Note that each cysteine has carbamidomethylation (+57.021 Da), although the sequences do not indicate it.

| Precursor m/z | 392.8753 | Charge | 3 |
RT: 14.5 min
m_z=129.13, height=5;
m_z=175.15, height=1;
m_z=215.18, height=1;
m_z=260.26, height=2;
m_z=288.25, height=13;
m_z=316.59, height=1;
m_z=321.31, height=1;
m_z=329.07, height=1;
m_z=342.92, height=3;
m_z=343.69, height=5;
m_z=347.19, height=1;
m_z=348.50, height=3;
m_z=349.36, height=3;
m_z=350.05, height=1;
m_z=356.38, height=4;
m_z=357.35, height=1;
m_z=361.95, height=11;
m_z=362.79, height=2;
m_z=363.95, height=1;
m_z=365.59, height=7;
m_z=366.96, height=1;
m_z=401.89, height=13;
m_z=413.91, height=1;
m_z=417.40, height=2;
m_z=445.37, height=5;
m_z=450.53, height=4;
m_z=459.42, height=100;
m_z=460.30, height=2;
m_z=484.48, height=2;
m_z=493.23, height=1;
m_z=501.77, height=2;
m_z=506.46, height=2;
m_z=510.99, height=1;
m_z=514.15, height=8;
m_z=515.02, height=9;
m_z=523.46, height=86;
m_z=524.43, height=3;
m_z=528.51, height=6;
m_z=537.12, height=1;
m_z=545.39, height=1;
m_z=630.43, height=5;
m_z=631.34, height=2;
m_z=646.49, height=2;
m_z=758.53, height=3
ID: MKDRTQELR - confident, 99%
Mods: none | Formula: C47H85N17O16S | Theoretical neutral mass: 1175.6081 Da | Precursor error: -3.4 ppm | Intensity explained: 68% | Bonds covered: 6 of 8 | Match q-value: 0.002 | Precursor neutral mass: 1175.604 Da
Assigned peaks:
m_z=129.13, height=5, ann=unknown;
m_z=175.15, height=1, ann=unknown;
m_z=215.18, height=1, ann=unknown;
m_z=260.26, height=2, ann=unknown;
m_z=288.25, height=13, ann=y(2);
m_z=316.59, height=1, ann=unknown;
m_z=321.31, height=1, ann=unknown;
m_z=329.07, height=1, ann=unknown;
m_z=342.92, height=3, ann=unknown;
m_z=343.69, height=5, ann=unknown;
m_z=347.19, height=1, ann=unknown;
m_z=348.50, height=3, ann=unknown;
m_z=349.36, height=3, ann=unknown;
m_z=350.05, height=1, ann=unknown;
m_z=356.38, height=4, ann=unknown;
m_z=357.35, height=1, ann=unknown;
m_z=361.95, height=11, ann=unknown;
m_z=362.79, height=2, ann=unknown;
m_z=363.95, height=1, ann=unknown;
m_z=365.59, height=7, ann=unknown;
m_z=366.96, height=1, ann=unknown;
m_z=401.89, height=13, ann=y(6)^2+;
m_z=413.91, height=1, ann=unknown;
m_z=417.40, height=2, ann=y(3);
m_z=445.37, height=5, ann=b(7)^2+;
m_z=450.53, height=4, ann=y(7)-H2O^2+;
m_z=459.42, height=100, ann=y(7)^2+;
m_z=460.30, height=2, ann=unknown;
m_z=484.48, height=2, ann=unknown;
m_z=493.23, height=1, ann=unknown;
m_z=501.77, height=2, ann=b(8)^2+;
m_z=506.46, height=2, ann=unknown;
m_z=510.99, height=1, ann=unknown;
m_z=514.15, height=8, ann=unknown;
m_z=515.02, height=9, ann=unknown;
m_z=523.46, height=86, ann=y(8)^2+;
m_z=524.43, height=3, ann=unknown;
m_z=528.51, height=6, ann=unknown;
m_z=537.12, height=1, ann=unknown;
m_z=545.39, height=1, ann=unknown;
m_z=630.43, height=5, ann=unknown;
m_z=631.34, height=2, ann=unknown;
m_z=646.49, height=2, ann=unknown;
m_z=758.53, height=3, ann=unknown

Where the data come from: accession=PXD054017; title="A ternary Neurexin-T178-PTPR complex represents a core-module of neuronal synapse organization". The study covers Mus musculus and Rattus norvegicus. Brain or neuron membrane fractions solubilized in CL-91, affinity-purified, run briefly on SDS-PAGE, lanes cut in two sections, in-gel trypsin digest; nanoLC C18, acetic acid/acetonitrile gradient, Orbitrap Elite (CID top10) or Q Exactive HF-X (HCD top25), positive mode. The sample: material: brain membrane fraction; treatment: affinity purification with anti-GRM4; method: Orbitrap Elite, CID top10. Digestion enzyme: trypsin. These are CID spectra. Fragments were measured at unit resolution, so match them within 0.5 m/z.